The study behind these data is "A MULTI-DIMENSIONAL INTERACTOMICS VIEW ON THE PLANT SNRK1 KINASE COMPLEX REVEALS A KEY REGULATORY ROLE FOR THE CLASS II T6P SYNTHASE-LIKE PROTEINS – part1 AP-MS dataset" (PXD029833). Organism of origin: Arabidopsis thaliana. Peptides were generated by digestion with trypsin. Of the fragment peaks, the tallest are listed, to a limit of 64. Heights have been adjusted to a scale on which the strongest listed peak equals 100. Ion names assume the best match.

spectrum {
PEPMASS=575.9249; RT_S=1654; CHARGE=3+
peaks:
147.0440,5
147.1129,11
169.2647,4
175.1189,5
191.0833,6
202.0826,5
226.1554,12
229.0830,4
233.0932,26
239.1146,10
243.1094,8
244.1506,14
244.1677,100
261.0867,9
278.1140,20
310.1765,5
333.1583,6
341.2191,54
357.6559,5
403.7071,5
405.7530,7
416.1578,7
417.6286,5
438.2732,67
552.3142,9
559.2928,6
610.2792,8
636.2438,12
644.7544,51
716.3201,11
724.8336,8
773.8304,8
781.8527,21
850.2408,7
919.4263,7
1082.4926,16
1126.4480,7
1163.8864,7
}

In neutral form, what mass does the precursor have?
Computed: 1724.753 Da. Method: (m/z − 1.00728) × 3.

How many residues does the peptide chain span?
Residues: 14.

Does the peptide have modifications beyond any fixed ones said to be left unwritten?
No modifications to list.

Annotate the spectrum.
y1 147.1129, y2 244.1677, y3 341.2191, y4 438.2732, y5 552.3142, y8 919.4263, y9 1082.4926, y10++ 610.2792, y12++ 724.8336, y13++ 781.8527, b2 278.1140, b10++ 644.7544, y2-H2O 226.1554, y12-NH3++ 716.3201, b2-NH3 261.0867, b10-NH3++ 636.2438, TH internal 239.1146, NQ internal 243.1094, HYD internal 416.1578

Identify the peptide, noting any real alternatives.
YNQTHYDHDNPPPK (confident, 99%)

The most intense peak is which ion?
The identity of the m/z 244.1677 peak is y2: the last 2 residues (PK), charge 1+.

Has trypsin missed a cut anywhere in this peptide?
None were missed.

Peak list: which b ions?
b2 and b10.